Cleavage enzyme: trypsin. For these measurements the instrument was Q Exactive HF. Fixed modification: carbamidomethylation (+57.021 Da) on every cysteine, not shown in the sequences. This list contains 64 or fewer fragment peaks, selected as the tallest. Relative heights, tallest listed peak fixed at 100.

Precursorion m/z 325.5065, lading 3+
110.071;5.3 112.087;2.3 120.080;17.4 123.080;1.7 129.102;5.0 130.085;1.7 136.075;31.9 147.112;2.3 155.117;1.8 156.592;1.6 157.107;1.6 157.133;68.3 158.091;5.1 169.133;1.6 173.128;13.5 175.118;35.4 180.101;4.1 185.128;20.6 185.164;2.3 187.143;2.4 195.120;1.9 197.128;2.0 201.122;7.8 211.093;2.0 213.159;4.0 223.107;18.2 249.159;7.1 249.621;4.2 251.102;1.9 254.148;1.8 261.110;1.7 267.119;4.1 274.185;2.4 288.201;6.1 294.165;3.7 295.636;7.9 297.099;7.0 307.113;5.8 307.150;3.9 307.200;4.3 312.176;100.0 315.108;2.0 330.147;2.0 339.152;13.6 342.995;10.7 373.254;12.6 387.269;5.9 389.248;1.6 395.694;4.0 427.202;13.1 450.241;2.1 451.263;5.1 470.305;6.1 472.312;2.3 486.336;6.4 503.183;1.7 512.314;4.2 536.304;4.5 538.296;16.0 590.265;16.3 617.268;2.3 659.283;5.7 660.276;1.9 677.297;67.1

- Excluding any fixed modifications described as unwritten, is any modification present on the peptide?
  No modification to report.

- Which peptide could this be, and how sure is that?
  * LALSYDHR (0.99)

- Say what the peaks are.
  y1: 175.118
y2: 312.176
y2²⁺: 156.592
y3: 427.202
y4: 590.265
y4²⁺: 295.636
y5: 677.297
y5²⁺: 339.152
y6²⁺: 395.694
b2: 185.128
y1-H2O: 157.107
y1-NH3: 158.091
y2-H2O: 294.165
y5-H2O: 659.283
y5-NH3: 660.276
y5-H2O²⁺: 330.147
a2: 157.133
int. LS-CO: 173.128
int. LS: 201.122
int. SY-CO: 223.107
int. SY: 251.102
int. SYDH: 503.183
Imm-H: 110.071
Imm-R-NH3: 112.087
Imm-Y: 136.075

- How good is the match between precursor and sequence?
  With a calculated m/z of 325.5067, the error comes to -0.5 ppm.

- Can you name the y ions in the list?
  y1, y2, y3, y4, y5 and y6.